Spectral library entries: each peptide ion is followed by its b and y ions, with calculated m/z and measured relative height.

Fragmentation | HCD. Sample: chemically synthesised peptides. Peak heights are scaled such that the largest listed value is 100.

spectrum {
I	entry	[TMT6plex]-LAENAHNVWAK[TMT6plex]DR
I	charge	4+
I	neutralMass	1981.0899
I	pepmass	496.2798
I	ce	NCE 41
* 175.12 -> 57 [y1]
* 290.15 -> 4 [y2]
* 324.21 -> 1 [y3 2+]
* 343.25 -> 32 [b1]
* 359.72 -> 7 [y4 2+]
* 414.29 -> 44 [b2]
* 418.90 -> 8 [y8 3+]
* 433.24 -> 11 [b6 2+]
* 452.76 -> 27 [y5 2+]
* 490.26 -> 16 [b7 2+]
* 502.30 -> 28 [y6 2+]
* 539.80 -> 3 [b8 2+]
* 543.33 -> 70 [b3]
* 547.29 -> 1 [y12 3+]
* 559.32 -> 59 [y7 2+]
* 627.85 -> 15 [y8 2+]
* 632.84 -> 1 [b9 2+]
* 657.38 -> 100 [b4]
* 663.37 -> 4 [y9 2+]
* 668.35 -> 2 [b10 2+]
* 718.44 -> 8 [y4]
* 720.39 -> 2 [y10 2+]
* 728.41 -> 56 [b5]
* 784.91 -> 2 [y11 2+]
* 820.43 -> 3 [y12 2+]
* 865.47 -> 2 [b6]
* 904.52 -> 13 [y5]
* 1003.59 -> 4 [y6]
* 1117.63 -> 5 [y7]
}

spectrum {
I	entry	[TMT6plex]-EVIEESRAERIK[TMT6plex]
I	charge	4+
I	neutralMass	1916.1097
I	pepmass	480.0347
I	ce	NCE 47
* 323.23 -> 7 [y3 2+]
* 334.55 -> 1 [y6 3+]
* 359.21 -> 100 [b1]
* 363.56 -> 12 [y7 3+]
* 376.28 -> 51 [y1]
* 387.76 -> 2 [y4 2+]
* 406.58 -> 2 [y8 3+]
* 423.27 -> 11 [y5 2+]
* 458.28 -> 87 [b2]
* 476.93 -> 2 [b10 3+]
* 487.29 -> 1 [y10 3+]
* 489.36 -> 18 [y2]
* 520.31 -> 2 [y11 3+]
* 544.84 -> 3 [y7 2+]
* 571.37 -> 28 [b3]
* 636.84 -> 7 [b9 2+]
* 673.88 -> 3 [y9 2+]
* 700.41 -> 15 [b4]
* 730.43 -> 3 [y10 2+]
* 779.96 -> 2 [y11 2+]
* 829.45 -> 6 [b5]
}

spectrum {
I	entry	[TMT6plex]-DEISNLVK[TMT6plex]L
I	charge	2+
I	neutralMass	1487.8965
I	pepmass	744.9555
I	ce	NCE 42
* 132.10 -> 5 [y1]
* 345.20 -> 58 [b1]
* 474.24 -> 100 [b2]
* 489.36 -> 47 [y2]
* 587.32 -> 29 [b3]
* 588.43 -> 26 [y3]
* 674.36 -> 23 [b4]
* 679.41 -> 11 [b8 2+]
* 701.51 -> 8 [y4]
* 788.40 -> 70 [b5]
* 815.56 -> 5 [y5]
* 901.48 -> 50 [b6]
* 902.59 -> 13 [y6]
* 1000.55 -> 27 [b7]
* 1015.67 -> 6 [y7]
}

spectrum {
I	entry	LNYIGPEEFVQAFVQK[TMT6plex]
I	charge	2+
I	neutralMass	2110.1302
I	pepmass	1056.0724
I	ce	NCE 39
* 228.13 -> 100 [b2]
* 376.28 -> 81 [y1]
* 391.20 -> 37 [b3]
* 504.33 -> 43 [y2]
* 603.40 -> 32 [y3]
* 750.47 -> 31 [y4]
* 821.51 -> 30 [y5]
* 949.57 -> 27 [y6]
* 1048.64 -> 13 [y7]
* 1195.70 -> 8 [y8]
* 1324.75 -> 4 [y9]
* 1550.84 -> 4 [y11]
* 1607.86 -> 6 [y12]
}

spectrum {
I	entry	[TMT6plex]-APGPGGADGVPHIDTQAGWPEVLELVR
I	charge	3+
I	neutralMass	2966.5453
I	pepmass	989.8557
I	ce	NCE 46
* 175.12 -> 67 [y1]
* 274.19 -> 9 [y2]
* 301.21 -> 100 [b1]
* 387.27 -> 25 [y3]
* 398.26 -> 11 [b2]
* 455.28 -> 73 [b3]
* 516.31 -> 9 [y4]
* 609.36 -> 18 [b5]
* 621.83 -> 4 [b12 2+]
* 629.40 -> 9 [y5]
* 666.38 -> 38 [b6]
* 678.37 -> 2 [b13 2+]
* 728.47 -> 23 [y6]
* 735.88 -> 2 [b14 2+]
* 737.41 -> 14 [b7]
* 852.44 -> 46 [b8]
* 857.51 -> 4 [y7]
* 909.46 -> 86 [b9]
* 914.46 -> 2 [b18 2+]
* 954.56 -> 32 [y8]
* 980.52 -> 38 [y17 2+]
* 1007.50 -> 3 [b19 2+]
* 1008.53 -> 38 [b10]
* 1140.64 -> 6 [y9]
* 1197.66 -> 12 [y10]
* 1268.70 -> 10 [y11]
* 1396.76 -> 4 [y12]
* 1497.81 -> 8 [y13]
* 1612.83 -> 5 [y14]
* 1725.92 -> 3 [y15]
}

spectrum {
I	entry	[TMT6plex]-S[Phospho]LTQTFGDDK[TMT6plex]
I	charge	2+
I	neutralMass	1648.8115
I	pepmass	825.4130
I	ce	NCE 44
* 376.28 -> 100 [y1]
* 397.17 -> 16 [b1]
* 491.30 -> 43 [y2]
* 606.33 -> 8 [y3]
* 663.35 -> 23 [y4]
* 810.42 -> 13 [y5]
* 911.47 -> 10 [y6]
* 1140.57 -> 2 [y8]
}

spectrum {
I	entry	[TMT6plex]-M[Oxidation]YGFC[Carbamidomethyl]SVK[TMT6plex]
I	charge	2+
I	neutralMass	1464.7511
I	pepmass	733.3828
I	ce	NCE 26
* 376.28 -> 100 [y1]
* 377.21 -> 57 [b1]
* 475.34 -> 15 [y2]
* 540.27 -> 23 [b2]
* 562.38 -> 20 [y3]
* 722.41 -> 29 [y4]
* 744.36 -> 15 [b4]
* 869.48 -> 15 [y5]
* 904.39 -> 11 [b5]
* 926.50 -> 58 [y6]
* 1089.56 -> 75 [y7]
* 1090.49 -> 39 [b7]
}